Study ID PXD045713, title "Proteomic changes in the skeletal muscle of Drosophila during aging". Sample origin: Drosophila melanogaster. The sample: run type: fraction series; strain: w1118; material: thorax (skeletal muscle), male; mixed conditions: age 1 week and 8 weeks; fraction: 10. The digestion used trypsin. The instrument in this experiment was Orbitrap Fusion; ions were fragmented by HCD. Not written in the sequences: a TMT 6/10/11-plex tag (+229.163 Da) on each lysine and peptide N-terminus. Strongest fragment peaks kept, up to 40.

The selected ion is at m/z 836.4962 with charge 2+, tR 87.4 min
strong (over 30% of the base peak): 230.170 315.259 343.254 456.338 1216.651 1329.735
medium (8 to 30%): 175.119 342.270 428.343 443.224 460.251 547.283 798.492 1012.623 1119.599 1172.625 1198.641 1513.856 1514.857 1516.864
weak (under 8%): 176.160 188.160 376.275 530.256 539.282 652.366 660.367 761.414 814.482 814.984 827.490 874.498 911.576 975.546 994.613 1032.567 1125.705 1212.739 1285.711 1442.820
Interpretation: ILPSGTLTISPTSR (confidence 99%)
Modified residues: only the fixed ones | Calculated mass: 1670.9770 Da | Explained intensity: 83% | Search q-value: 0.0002 | Observed mass: 1670.978 Da
Peak assignments:
ion	m/z
b1	343.254
y12	1216.651
tag ion	230.170
b2	456.338
a1	315.259
y13	1329.735
y1	175.119
y4-NH3	443.224
a2	428.343
y11	1119.599
y5	547.283
y4	460.251
b8	1012.623
y12-H2O	1198.641
b6	798.492
y7	761.414
y10	1032.567
b7	911.576
y5-NH3	530.256
y6	660.367
precursor-H2O²⁺	827.490
y8	874.498
b8-H2O	994.613
b10	1212.739
y9	975.546
b9	1125.705